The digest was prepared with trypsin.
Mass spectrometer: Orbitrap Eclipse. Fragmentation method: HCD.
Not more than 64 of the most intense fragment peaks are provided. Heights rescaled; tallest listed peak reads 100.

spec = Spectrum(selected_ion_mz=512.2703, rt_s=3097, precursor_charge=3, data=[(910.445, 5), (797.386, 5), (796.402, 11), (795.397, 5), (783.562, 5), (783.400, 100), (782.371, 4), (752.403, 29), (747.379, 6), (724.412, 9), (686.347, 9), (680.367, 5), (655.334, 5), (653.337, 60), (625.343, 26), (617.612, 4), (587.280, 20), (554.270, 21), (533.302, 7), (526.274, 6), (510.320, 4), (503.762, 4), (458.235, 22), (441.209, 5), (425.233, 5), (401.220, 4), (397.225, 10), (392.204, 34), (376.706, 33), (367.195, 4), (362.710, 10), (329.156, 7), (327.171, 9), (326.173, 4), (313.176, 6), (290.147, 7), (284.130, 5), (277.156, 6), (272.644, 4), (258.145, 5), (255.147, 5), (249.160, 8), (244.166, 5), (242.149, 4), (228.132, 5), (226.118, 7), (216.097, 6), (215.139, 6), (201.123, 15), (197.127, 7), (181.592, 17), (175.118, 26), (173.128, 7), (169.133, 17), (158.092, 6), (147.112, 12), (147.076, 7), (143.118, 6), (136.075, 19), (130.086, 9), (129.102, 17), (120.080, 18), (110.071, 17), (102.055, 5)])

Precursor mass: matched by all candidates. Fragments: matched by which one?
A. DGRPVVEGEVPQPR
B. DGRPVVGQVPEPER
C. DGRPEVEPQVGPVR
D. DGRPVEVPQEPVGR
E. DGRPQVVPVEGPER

E. Matched fragment ions of the b and y series: 2 for A, 3 for B, 3 for C, 3 for D and 13 for E.

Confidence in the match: 99%
Fragment ions: 102.055 imm E, 158.092 y1-NH3, 169.133 internal-VP-CO, 175.118 y1, 197.127 internal-VP, 226.118 internal-PQ, 228.132 internal-QV, 326.173 internal-PVE, 327.171 b6²⁺, 329.156 b3, 376.706 b7²⁺, 392.204 y7²⁺, 425.233 b8²⁺, 441.209 y4-NH3, 458.235 y4, 526.274 a5, 554.270 b5, 587.280 y5, 625.343 a6, 653.337 b6, 686.347 y6, 724.412 a7, 752.403 b7, 783.400 y7